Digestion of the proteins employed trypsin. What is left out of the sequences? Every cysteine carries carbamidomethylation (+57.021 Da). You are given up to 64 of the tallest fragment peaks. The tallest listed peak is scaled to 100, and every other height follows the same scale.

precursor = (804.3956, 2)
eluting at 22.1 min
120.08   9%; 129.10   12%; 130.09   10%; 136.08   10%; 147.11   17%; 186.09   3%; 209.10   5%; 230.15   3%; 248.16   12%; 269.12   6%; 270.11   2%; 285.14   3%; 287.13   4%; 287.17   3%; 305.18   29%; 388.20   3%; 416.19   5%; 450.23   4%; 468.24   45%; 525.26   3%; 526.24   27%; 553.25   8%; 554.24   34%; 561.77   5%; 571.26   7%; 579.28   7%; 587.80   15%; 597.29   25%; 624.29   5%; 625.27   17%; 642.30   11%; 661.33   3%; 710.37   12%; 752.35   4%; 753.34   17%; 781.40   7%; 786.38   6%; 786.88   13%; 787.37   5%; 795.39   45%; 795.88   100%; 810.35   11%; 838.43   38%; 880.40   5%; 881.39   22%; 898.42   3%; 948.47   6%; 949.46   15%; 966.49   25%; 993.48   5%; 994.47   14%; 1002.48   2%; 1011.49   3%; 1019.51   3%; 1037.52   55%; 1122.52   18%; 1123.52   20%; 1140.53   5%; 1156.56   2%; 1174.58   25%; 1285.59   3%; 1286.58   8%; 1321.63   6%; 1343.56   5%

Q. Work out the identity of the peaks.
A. 120.08 is imm. F | 129.10 is y1-H2O | 130.09 is y1-NH3 | 136.08 is imm. Y | 147.11 is y1 | 186.09 is b2 | 209.10 is internal-HA | 230.15 is y2-H2O | 248.16 is y2 | 269.12 is b3-H2O | 270.11 is b3-NH3 | 285.14 is internal-FH | 287.13 is b3 | 287.17 is y3-H2O | 305.18 is y3 | 416.19 is b4-H2O | 450.23 is y4-H2O | 468.24 is y4 | 553.25 is b5-H2O | 554.24 is b5-NH3 | 561.77 is b11-H2O²⁺ | 571.26 is b5 | 579.28 is y5-H2O | 587.80 is y11²⁺ | 597.29 is y5 | 624.29 is b6-H2O | 625.27 is b6-NH3 | 642.30 is b6 | 661.33 is y12²⁺ | 710.37 is y6 | 752.35 is b7-H2O | 753.34 is b7-NH3 | 781.40 is y7 | 795.39 is precursor-H2O²⁺ | 795.88 is precursor-NH3²⁺ | 810.35 is b8-NH3 | 838.43 is y8 | 880.40 is b9-H2O | 881.39 is b9-NH3 | 898.42 is b9 | 948.47 is y9-H2O | 949.46 is y9-NH3 | 966.49 is y9 | 993.48 is b10-H2O | 994.47 is b10-NH3 | 1011.49 is b10 | 1019.51 is y10-H2O | 1037.52 is y10 | 1122.52 is b11-H2O | 1123.52 is b11-NH3 | 1140.53 is b11 | 1156.56 is y11-H2O | 1174.58 is y11 | 1285.59 is b12-H2O | 1286.58 is b12-NH3

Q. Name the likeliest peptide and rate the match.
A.
1. QGTFHAQGAIEYGTK, probability 99%

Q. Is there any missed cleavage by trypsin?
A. None present.